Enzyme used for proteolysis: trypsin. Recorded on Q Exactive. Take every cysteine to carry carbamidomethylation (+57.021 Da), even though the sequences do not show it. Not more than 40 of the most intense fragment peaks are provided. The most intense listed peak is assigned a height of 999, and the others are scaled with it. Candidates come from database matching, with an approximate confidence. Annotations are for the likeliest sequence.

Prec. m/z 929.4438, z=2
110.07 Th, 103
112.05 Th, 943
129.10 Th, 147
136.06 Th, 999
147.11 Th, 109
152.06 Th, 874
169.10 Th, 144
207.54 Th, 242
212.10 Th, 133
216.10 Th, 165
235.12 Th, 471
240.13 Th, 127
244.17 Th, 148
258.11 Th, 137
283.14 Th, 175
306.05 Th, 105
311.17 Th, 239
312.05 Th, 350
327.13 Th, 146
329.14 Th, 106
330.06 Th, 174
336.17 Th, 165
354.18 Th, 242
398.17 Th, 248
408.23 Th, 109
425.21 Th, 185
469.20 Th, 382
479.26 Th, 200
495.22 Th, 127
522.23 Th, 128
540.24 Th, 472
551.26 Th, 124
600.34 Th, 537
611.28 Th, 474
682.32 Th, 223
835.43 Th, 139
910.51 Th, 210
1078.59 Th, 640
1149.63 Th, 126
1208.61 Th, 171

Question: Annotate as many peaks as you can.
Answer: y1-H2O at 129.10; y1 at 147.11; internal AAP at 240.13; y2 at 244.17; b3 at 258.11; internal AAAP at 311.17; b4 at 329.14; b5-H3PO4 at 398.17; internal PAPAA at 408.23; b6-H3PO4 at 469.20; internal PAPAAA at 479.26; b7-H3PO4 at 540.24; y6 at 600.34; b8-H3PO4 at 611.28; b9-H3PO4 at 682.32; y10 at 910.51; y12 at 1078.59; y13 at 1149.63

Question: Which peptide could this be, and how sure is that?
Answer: AADAS[+79.9663]AAAAPAPAAAPTSAPK (near certain, 99%)